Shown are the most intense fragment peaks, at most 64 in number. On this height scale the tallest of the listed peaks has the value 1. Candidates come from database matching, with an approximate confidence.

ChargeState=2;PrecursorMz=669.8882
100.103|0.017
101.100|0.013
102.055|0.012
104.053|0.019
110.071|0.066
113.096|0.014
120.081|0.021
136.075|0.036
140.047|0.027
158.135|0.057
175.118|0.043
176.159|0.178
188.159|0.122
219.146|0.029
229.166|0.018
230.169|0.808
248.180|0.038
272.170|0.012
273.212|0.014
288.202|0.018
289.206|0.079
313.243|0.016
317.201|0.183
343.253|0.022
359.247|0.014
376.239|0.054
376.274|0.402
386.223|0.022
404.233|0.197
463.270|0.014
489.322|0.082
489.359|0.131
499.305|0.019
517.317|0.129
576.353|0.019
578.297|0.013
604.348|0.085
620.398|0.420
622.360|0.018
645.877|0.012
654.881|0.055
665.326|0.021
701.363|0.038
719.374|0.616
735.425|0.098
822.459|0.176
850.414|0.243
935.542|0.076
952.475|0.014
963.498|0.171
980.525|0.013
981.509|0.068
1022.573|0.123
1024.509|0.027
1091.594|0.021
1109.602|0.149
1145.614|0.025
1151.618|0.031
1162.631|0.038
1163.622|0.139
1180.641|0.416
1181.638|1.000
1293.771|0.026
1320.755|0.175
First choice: (tmt)-SSLSDMLK(tmt) (confidence 0.99)
PTMs: a TMT 6/10/11-plex tag on the N-terminus and a TMT 6/10/11-plex tag on K8 | Calculated monoisotopic mass: 1337.7630 Da | Precursor mass error: -0.9 ppm | Bonds covered: 7 of 7 | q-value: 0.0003 | From protein: FAS1 domain-containing protein (NEMVEDRAFT_v1g238669, A7RJ38) | Precursor neutral mass: 1337.762 Da | Order taken from the database: none
Annotation:
230.17 cleaved tag
719.37 b5
620.40 y3
376.27 y1
850.41 b6
404.23 b2
317.20 b1
822.46 y5
963.50 b7
489.36 y2
517.32 b3
1022.57 y7
735.43 y4
604.35 b4
489.32 a3
289.21 a1
935.54 y6
376.24 a2
701.36 b5-H2O
386.22 b2-H2O
499.31 b3-H2O
576.35 a4
104.05 immonium M
359.25 y1-NH3

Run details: Sample species: Nematostella vectensis. Conditions of this sample: material: decellularized mesoglea (extracellular matrix). The proteins were cleaved with trypsin. Measurements were performed with Q Exactive as the instrument.